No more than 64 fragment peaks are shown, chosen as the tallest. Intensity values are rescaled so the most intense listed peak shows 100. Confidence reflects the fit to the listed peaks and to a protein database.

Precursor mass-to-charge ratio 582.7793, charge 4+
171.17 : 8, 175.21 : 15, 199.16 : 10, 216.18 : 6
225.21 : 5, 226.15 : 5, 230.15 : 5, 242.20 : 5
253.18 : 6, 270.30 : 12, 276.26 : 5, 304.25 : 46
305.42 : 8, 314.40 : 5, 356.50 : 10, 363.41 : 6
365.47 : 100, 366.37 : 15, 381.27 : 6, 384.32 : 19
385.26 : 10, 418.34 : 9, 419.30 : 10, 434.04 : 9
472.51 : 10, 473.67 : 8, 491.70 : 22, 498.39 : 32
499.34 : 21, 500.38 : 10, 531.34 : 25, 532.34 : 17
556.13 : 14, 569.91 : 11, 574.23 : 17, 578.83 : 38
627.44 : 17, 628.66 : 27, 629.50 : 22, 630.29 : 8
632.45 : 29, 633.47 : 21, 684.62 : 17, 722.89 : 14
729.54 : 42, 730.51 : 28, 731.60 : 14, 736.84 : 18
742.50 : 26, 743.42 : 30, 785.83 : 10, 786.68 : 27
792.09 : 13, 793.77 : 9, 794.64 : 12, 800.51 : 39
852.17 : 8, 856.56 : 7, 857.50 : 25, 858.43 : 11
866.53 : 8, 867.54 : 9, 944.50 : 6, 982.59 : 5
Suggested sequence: RINNEDNSQFKDHPTLN[+0.9840]ER
How sure: favoured, 65%
Could also be: RINNEDN[+0.9840]SQFKDHPTLNER (outside chance, 15%); something unlisted (outside chance, 20%)
The site of the modification is ambiguous.
Peak identities for the first candidate: 175.21 is y1, 304.25 is y2, 419.30 is y3, 532.34 is y4, 633.47 is y5, 730.51 is y6, 867.54 is y7, 982.59 is y8, 556.13 is y9 2+, 736.84 is y12 2+, 270.30 is b2, 384.32 is b3, 498.39 is b4, 627.44 is b5, 314.40 is b5 2+, 742.50 is b6, 856.56 is b7, 472.51 is b8 2+, 253.18 is b2-NH3

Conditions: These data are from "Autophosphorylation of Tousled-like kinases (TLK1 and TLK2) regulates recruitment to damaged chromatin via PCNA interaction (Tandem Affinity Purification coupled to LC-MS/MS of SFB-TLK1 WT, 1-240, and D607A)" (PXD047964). Organism(s): Homo sapiens. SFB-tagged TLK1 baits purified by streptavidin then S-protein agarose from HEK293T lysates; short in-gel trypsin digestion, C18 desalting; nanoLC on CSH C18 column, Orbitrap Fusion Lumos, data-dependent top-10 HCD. The sample: strain: HEK293T; material: cells; treatment: tandem affinity purification with SFB-TLK1 bait; extract: streptavidin and S-protein affinity purified complexes. For digestion, trypsin was used. Recorded on Orbitrap Fusion Lumos. Fragment masses are of low resolution, good to about 0.5 m/z.